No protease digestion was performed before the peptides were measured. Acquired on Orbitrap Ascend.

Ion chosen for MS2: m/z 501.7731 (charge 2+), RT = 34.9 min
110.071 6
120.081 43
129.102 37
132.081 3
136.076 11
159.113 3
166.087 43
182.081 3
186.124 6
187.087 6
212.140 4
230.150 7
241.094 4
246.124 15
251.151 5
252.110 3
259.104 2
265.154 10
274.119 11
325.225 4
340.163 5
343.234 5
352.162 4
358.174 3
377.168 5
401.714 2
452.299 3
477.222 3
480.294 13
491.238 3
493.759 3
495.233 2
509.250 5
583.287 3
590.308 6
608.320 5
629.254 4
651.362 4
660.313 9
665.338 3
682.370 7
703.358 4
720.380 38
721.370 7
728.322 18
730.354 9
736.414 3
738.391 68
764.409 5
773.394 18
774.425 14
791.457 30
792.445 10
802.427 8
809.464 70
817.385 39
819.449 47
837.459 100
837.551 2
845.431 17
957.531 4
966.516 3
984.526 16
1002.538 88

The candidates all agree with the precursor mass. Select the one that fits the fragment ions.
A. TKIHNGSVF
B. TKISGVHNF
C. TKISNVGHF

Best fit: A

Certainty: very high
Identified fragments: H immonium 110.071; F immonium 120.081; y1 166.087; b2-H2O 212.140; b2 230.150; internal NGS-H2O 241.094; internal IH 251.151; internal HN 252.110; internal NGS 259.104; y2 265.154; b3-H2O 325.225; b3 343.234; internal NGSV 358.174; a4 452.299; b4 480.294; b6 651.362; y6 660.313; b7-H2O 720.380; b7-NH3 721.370; b7 738.391; y7 773.394; a8 809.464; b8-H2O 819.449; b8 837.459; precursor 1002.538